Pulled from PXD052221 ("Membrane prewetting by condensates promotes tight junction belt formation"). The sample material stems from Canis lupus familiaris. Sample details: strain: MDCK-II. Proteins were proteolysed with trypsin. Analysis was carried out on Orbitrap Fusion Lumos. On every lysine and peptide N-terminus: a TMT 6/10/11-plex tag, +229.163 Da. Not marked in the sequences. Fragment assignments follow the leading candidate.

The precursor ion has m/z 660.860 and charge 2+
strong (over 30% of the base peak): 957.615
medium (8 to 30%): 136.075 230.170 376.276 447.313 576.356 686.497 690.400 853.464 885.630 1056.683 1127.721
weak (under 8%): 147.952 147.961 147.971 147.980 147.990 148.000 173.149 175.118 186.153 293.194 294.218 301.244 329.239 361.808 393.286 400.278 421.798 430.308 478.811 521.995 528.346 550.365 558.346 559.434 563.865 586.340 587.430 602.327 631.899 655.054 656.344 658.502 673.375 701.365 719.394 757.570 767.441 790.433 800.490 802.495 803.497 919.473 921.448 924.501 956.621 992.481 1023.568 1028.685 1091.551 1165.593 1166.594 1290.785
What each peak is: y1 +R at 175.12; y5 at 602.33; y8 +FGD at 921.45; y9 +A at 992.48; b1 +V at 329.24; b2 +A at 400.28; b5 +FGD at 719.39; b6 +A at 790.43; b7 +E at 919.47; a1 at 301.24; tag ion at 230.17
Potential peptides:
#1 VAFGDAEVQR 90%
Molecular formula: C55[13C]4H94N15[15N]O18 | Calculated monoisotopic mass: 1319.7037 Da | Explained intensity: 14% | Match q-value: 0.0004 | Residues the ladder does not order: F3-D5, V8-Q9